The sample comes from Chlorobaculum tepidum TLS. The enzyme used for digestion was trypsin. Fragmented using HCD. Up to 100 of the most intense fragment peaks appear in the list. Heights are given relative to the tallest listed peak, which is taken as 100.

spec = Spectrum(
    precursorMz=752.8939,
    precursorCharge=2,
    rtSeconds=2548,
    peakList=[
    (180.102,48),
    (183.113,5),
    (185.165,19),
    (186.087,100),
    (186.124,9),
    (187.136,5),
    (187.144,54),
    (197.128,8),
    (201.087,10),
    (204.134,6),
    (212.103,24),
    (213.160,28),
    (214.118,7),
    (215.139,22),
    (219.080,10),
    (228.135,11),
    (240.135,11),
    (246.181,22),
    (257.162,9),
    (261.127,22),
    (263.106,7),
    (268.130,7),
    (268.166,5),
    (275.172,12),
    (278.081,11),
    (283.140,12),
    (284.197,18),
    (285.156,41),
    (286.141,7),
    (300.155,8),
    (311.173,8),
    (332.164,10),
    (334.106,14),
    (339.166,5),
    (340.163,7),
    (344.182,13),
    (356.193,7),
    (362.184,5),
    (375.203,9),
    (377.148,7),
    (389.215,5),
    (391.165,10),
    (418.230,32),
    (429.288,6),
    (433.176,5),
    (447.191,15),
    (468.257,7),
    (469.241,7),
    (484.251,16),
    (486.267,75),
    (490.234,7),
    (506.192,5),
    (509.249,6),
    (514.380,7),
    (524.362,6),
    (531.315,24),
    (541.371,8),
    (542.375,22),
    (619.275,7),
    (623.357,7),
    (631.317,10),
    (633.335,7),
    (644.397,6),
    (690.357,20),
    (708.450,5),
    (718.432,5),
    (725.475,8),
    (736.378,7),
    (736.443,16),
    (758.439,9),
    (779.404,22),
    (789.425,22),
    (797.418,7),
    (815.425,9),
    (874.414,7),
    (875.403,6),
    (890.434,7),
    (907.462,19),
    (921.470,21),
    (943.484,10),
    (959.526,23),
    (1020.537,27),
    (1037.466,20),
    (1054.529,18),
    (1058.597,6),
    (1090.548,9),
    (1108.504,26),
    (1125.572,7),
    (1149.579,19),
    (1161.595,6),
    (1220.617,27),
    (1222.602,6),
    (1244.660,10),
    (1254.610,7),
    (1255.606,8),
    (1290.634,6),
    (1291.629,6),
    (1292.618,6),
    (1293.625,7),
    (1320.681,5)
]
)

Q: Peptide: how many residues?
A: It has 15 residues.

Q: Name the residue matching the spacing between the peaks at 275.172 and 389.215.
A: Measured gap 114.043 versus residue mass 114.043: a match to asparagine (N).

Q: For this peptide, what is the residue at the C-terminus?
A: That is lysine (K).

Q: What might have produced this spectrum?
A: {"LM[+15.9949]ADVGLVGFPNAGK": 0.99}

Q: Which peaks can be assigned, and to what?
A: 186.124 is y2-H2O | 197.128 is b2-CH4SO | 204.134 is y2 | 257.162 is y3-H2O | 261.127 is b2 | 268.166 is b3-CH4SO | 275.172 is y3 | 332.164 is b3 | 389.215 is y4 | 447.191 is b4 | 469.241 is y5-NH3 | 486.267 is y5 | 633.335 is y6 | 690.357 is y7 | 789.425 is y8 | 797.418 is b8-H2O | 815.425 is b8 | 959.526 is y10 | 1058.597 is y11 | 1244.660 is y13
Probable co-eluting peptide: VLAIAYNEFPPDR (2+), giving 213.160 is b2 | 284.197 is b3 | 484.251 is y4 | 631.317 is y5 | 1037.466 is y8 | 1108.504 is y9 | 1292.618 is y11